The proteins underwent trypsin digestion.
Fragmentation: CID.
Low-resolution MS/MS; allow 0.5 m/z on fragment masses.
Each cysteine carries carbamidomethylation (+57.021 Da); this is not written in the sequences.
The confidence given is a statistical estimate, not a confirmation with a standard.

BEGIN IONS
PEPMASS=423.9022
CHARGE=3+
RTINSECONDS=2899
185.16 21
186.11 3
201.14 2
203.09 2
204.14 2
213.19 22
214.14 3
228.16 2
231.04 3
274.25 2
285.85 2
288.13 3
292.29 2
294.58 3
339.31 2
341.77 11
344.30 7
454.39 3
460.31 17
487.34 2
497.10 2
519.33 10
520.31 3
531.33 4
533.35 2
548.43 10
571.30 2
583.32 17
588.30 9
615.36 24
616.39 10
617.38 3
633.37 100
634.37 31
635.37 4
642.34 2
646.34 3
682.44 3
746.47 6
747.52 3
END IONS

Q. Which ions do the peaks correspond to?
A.
y2 274.25
b5²⁺ 292.29
b6²⁺ 341.77
y6²⁺ 344.30
b4 454.39
y4 460.31
b10²⁺ or y10-H2O²⁺ 548.43
y5-NH3 571.30
b5 583.32
y5 588.30
b6 682.44

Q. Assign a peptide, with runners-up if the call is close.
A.
1. RSPIEVQGEVR | very high, 99%

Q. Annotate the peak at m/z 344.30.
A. m/z 344.30 = y6²⁺; the last 6 residues (VQGEVR), charge 2+.

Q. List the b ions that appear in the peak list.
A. b4, b5 and b6.

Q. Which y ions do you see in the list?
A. y2, y4, y5 and y6.

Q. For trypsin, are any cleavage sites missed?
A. Cleavage did not occur after R1; the total is 1.